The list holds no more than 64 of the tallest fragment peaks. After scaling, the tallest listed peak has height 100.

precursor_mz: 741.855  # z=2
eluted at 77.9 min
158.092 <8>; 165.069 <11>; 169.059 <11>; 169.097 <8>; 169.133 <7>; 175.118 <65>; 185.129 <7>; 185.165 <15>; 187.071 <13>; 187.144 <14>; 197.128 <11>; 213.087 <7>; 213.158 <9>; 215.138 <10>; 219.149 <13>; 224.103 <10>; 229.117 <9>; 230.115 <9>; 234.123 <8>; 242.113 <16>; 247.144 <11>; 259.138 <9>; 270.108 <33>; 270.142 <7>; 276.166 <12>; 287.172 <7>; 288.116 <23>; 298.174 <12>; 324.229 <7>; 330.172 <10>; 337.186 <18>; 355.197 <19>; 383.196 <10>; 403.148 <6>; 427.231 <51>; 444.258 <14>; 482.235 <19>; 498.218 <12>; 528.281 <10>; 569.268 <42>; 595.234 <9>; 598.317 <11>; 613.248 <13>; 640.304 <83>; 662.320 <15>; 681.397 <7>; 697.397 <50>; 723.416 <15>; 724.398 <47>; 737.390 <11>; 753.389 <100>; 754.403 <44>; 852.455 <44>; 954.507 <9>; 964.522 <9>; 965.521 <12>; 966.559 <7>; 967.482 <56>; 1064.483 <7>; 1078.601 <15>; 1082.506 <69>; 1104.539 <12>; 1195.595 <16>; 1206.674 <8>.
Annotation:
158.092: y1-NH3
169.059: b2-H2O
175.118: y1
185.129: LA internal
185.165: VL-CO internal
187.071: b2
187.144: TL-CO internal
197.128: TL-H2O internal
213.158: VL internal
215.138: TL internal
229.117: LD internal
270.108: b3-H2O
288.116: b3
383.196: b4-H2O
482.235: y4
498.218: b5-H2O
569.268: y5
613.248: b6-H2O
640.304: y6
753.389: y7
852.455: y8
967.482: y9
1082.506: y10
1195.595: y11
Peptide call: EGTLDDVLASGSYR (confident)
Share of listed intensity explained: 55%
Backbone bonds with an ion: 10 of 13
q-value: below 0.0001
Protein match: Xaa-Pro aminopeptidase (pepP, Q1LRA8)
Protein's organism: Cupriavidus metallidurans
Observed mass: 1481.695 Da

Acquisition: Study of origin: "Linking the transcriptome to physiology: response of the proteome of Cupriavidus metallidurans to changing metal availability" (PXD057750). This one is from Cupriavidus metallidurans CH34. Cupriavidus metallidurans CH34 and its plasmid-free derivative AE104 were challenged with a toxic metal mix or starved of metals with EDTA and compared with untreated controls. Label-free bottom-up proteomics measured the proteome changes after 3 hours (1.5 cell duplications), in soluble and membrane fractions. Sample details: medium: Tris-buffered mineral salt medium with sodium gluconate. Digest: trypsin. Fragment spectra were generated by HCD and measured on Orbitrap Exploris 480.